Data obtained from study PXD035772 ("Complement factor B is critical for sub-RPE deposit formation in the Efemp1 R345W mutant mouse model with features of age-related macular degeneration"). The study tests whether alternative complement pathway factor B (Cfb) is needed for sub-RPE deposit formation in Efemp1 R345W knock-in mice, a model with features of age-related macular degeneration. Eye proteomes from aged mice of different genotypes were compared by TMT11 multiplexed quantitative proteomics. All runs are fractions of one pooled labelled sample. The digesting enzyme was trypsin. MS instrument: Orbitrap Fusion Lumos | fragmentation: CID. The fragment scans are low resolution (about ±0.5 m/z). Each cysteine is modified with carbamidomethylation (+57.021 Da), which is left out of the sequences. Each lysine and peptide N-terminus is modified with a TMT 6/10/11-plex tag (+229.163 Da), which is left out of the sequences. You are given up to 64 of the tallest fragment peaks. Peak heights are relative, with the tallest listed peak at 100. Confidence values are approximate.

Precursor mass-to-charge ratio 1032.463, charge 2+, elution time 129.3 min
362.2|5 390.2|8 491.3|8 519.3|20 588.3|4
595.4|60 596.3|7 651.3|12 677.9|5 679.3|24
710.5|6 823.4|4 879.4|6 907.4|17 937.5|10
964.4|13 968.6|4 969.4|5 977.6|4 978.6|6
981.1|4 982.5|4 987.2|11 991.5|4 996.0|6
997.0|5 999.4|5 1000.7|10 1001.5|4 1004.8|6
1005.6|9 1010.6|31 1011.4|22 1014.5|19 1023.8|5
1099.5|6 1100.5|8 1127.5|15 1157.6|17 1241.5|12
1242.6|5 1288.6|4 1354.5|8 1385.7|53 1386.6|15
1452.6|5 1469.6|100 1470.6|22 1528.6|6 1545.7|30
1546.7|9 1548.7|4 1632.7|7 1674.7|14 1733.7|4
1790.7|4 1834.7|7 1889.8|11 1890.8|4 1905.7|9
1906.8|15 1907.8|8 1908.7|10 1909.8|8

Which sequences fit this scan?
CECPMGYNLDYTGVR
Chance of being right: 99%

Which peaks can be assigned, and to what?
a1: 362.2
b1: 390.2
a2: 491.3
b2: 519.3
y5: 595.4
y5 13C: 596.3
a3: 651.3
b3: 679.3
y6: 710.5
y7: 823.4
a5: 879.4
b5: 907.4
y8: 937.5
b6: 964.4
a7: 1099.5
y9: 1100.5
b7: 1127.5
y10: 1157.6
b8: 1241.5
b8 13C: 1242.6
y11: 1288.6
b9: 1354.5
y12: 1385.7
y12 13C: 1386.6
b10-NH3: 1452.6
b10: 1469.6
b10 13C: 1470.6
y13-NH3: 1528.6
y13: 1545.7
y13 13C: 1546.7
b11: 1632.7
y14: 1674.7
b12: 1733.7
b13: 1790.7
b14: 1889.8
b14 13C: 1890.8